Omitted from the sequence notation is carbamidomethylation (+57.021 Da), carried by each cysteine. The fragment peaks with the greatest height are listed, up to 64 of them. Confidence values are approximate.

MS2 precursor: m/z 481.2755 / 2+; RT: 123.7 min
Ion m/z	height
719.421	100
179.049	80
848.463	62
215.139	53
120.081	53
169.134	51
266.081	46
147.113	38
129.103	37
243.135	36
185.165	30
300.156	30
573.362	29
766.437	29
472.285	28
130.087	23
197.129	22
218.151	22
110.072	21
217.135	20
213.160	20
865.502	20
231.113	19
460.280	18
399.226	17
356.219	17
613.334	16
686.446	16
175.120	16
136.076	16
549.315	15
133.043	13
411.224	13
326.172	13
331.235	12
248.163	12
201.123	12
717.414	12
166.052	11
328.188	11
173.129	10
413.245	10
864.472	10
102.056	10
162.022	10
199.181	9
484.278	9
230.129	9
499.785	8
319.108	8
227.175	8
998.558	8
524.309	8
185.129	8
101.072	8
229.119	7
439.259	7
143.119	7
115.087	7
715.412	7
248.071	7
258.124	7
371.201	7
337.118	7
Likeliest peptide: LEGLPPHAK (leaning, 75%) or LEGIVMTAK (doubtful, 5%)
Different peptides fit this precursor.
Precursor neutral mass: 960.536 Da
Matched peaks (top candidate): 719.421 is y(7), 848.463 is y(8), 215.139 is a(2), 147.113 is y(1), 129.103 is y(1)-18, 243.135 is b(2), 300.156 is b(3), 130.087 is y(1)-17, 218.151 is y(2), 110.072 is immonium H, 549.315 is y(5), 201.123 is y(2)-17, 413.245 is b(4), 102.056 is immonium E

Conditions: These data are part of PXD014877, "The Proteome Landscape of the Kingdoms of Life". Sample details: organism: Gallus gallus; fraction: high-pH fraction 7. Cleaved with trypsin. Spectra from Q Exactive, fragmentation method HCD.